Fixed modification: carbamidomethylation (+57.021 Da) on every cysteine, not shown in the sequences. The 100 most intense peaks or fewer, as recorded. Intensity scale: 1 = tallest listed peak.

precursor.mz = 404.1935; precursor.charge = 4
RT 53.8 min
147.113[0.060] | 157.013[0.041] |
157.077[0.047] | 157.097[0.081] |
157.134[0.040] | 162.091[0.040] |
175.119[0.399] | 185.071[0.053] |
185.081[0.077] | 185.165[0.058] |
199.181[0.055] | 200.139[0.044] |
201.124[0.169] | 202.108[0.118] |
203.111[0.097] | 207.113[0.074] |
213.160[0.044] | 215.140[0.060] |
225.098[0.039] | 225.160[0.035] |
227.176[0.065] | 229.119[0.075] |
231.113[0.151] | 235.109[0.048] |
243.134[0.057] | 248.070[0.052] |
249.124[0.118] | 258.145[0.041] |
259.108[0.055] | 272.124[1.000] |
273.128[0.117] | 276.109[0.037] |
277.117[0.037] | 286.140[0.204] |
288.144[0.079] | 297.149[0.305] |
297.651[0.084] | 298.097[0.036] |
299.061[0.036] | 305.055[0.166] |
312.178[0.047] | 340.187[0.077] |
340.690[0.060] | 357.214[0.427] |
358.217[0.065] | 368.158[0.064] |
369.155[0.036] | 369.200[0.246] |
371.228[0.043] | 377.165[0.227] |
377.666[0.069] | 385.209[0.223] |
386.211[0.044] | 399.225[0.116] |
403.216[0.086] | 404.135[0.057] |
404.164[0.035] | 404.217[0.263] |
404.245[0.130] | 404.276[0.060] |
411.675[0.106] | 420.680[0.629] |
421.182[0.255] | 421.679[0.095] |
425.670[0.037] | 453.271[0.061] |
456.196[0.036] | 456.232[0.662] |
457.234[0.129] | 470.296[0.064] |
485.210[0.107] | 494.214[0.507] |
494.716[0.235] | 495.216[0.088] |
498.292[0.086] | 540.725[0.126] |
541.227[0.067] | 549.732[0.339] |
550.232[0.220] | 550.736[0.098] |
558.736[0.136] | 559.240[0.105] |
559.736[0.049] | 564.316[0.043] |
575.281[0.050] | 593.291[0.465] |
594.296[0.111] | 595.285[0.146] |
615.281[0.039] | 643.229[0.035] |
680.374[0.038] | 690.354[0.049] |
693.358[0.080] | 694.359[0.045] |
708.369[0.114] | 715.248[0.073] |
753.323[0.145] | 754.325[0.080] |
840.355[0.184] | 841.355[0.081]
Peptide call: VGDLLEFSCHSGHR (prob. 99%)
PTMs: only the fixed ones
Molecular formula: C68H104N22O22S
Monoisotopic mass: 1612.7416 Da
Explained intensity: 76%
Bonds covered: 12 of 13
Species: Mus musculus
Neutral mass: 1612.745 Da
Residues whose order the peaks leave open: V1-G2
Peaks accounted for: 272.124 (b3), 456.232 (y4), 420.680 (y7++), 494.214 (y8++), 593.291 (y5), 357.214 (a4), 175.119 (y1), 549.732 (y9-H2O++), 297.149 (y5++), 421.182 (y7++ 13C), 369.200 (y3), 494.716 (y8++ 13C), 377.165 (y6++), 385.209 (b4), 550.232 (y9-H2O++ 13C), 286.140 (int GDL), 840.355 (y7), 201.124 (int DL-CO), 753.323 (y6), 558.736 (y9++), 457.234 (y4 13C), 249.124 (int EF-CO), 273.128 (b3 13C), 399.225 (int GDLL), 594.296 (y5 13C), 485.210 (y8-H2O++), 411.675 (y7-H2O++), 559.240 (y9++ 13C), 550.736 (y9-H2O++ 13C2), 421.679 (y7++ 13C2), 495.216 (y8++ 13C2), 498.292 (b5), 297.651 (y5++ 13C), 841.355 (y7 13C), 157.097 (b2), 754.325 (y6 13C), 288.144 (y5-H2O++), 229.119 (int DL), 207.113 (int FS-CO), 377.666 (y6++ 13C), 358.217 (a4 13C), 227.176 (int LL), 470.296 (a5), 368.158 (y6-H2O++), 215.140 (int LE-CO), 243.134 (int LE), 199.181 (int LL-CO), 259.108 (int EF-H2O), 248.070 (int SC), 575.281 (y5-H2O), 235.109 (int FS), 312.178 (y2), 386.211 (b4 13C), 615.281 (y10++), 225.098 (int HS), 277.117 (int EF), 298.097 (int CH)

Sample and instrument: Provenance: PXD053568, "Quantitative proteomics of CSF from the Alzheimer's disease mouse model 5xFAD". Source species: Mus musculus. Conditions of this sample: material: cerebrospinal fluid. The digest was prepared with trypsin. Fragmentation was carried out by HCD, with Q Exactive HF as the instrument.